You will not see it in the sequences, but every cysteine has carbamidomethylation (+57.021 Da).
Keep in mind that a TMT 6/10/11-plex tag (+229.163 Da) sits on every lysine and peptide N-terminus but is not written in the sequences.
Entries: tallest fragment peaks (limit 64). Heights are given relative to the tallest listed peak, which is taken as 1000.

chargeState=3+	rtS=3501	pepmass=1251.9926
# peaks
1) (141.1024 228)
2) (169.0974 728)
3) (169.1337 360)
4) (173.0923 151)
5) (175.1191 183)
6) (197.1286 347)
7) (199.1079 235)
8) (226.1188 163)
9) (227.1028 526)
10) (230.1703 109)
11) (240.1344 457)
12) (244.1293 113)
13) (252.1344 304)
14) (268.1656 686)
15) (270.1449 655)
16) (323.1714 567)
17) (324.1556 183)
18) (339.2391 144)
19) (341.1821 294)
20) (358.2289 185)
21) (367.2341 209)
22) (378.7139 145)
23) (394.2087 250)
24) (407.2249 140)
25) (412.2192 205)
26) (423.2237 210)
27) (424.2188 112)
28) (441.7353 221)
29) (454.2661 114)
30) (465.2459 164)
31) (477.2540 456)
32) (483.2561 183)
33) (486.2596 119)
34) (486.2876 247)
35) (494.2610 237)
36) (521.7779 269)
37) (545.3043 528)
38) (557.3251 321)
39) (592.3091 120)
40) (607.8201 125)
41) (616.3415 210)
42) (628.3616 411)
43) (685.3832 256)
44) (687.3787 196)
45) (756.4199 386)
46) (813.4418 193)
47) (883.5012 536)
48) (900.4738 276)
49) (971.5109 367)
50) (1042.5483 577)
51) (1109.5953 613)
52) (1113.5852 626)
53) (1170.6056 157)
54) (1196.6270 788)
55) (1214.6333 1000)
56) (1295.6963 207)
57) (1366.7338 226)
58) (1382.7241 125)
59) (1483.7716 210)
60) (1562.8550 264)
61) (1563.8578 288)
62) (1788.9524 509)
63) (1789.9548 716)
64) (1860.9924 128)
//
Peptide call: QQAAGAGSAAATPATPAATAAPEPVAVSPEPVAAPTATR
Confidence: very high
Elemental formula: C159[13C]4H266N45[15N]O55
Calculated monoisotopic mass: 3752.9536 Da
Precursor mass error: +0.6 ppm
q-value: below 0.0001
Neutral mass: 3752.956 Da
Order taken from the database: P13-A14, P16-A21, P22-E23, P24-V25, P29-E30, P31-V32, P35-T38
Peaks accounted for: 141.10 -> int(PA-CO) | 169.10 -> int(PA) | 169.13 -> int(PV-CO) | 173.09 -> int(AT) | 175.12 -> y1 | 197.13 -> int(PV) | 199.11 -> int(TP) | 226.12 -> int(AAT-H2O) | 227.10 -> int(PE) | 230.17 -> intact tag | 240.13 -> int(PAA) | 244.13 -> int(AAT) | 252.13 -> int(ATP-H2O) | 268.17 -> int(PVA) | 270.14 -> int(ATP) | 324.16 -> int(PEP) | 341.18 -> int(AATP) | 358.23 -> b1 | 367.23 -> int(PVAV) | 412.22 -> int(PAATA) | 423.22 -> int(PEPV) | 454.27 -> int(PVAVS) | 483.26 -> int(PAATAA) | 486.29 -> b2 | 494.26 -> int(PEPVA) | 545.30 -> y5 | 557.33 -> b3 | 616.34 -> y6 | 628.36 -> b4 | 685.38 -> b5 | 687.38 -> y7 | 756.42 -> b6 | 813.44 -> b7 | 883.50 -> y9 | 900.47 -> b8 | 971.51 -> b9 | 1042.55 -> b10 | 1109.60 -> y11 | 1113.59 -> b11 | 1196.63 -> y12 | 1214.63 -> b12 | 1295.70 -> y13 | 1366.73 -> y14 | 1382.72 -> b14 | 1483.77 -> b15 | 1562.86 -> y16 | 1563.86 -> y16+i | 1788.95 -> y18 | 1789.95 -> y18+i

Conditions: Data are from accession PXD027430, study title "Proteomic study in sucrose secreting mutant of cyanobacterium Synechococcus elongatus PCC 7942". Origin (species): Synechococcus elongatus PCC 7942 = FACHB-805. The proteins had been digested by trypsin. Mass spectrometer: Q Exactive HF.